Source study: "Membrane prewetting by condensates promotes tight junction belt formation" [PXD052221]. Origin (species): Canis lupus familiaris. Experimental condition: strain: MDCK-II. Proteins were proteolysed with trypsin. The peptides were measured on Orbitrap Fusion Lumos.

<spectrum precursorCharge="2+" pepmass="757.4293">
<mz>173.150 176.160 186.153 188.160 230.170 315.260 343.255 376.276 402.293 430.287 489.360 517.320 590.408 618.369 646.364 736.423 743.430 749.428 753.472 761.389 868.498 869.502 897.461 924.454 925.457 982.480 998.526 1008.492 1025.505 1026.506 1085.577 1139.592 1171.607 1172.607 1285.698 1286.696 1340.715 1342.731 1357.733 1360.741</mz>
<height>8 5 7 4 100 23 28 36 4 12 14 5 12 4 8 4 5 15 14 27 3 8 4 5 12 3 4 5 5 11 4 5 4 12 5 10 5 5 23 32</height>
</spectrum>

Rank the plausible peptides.
(tmt)-LSSEDYTLK(tmt) (confident)

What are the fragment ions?
376.276: y1+ +K(tmt), 489.360: y2+ +L, 590.408: y3+ +T, 753.472: y4+ +Y, 868.498: y5+ +D, 1171.607: y8+ +SSE, 343.255: b1+ +(tmt)-L, 430.287: b2+ +S, 517.320: b3+ +S, 646.364: b4+ +E, 761.389: b5+ +D, 924.454: b6+ +Y, 1025.505: b7+ +T, 315.260: a1+, 402.293: a2+, 618.369: a4+, 230.170: whole tag

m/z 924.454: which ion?
m/z 924.454 is labelled b6+, which refers to the first 6 residues (LSSEDY), charge 1+.

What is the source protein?
Cathepsin D (CTSD, Q4LAL9), residues 347 to 355 (shared; other genes: 3).

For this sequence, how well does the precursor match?
The theoretical m/z is 757.4293, which gives an error of 0.0 ppm.

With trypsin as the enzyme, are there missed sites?
No missed cleavages.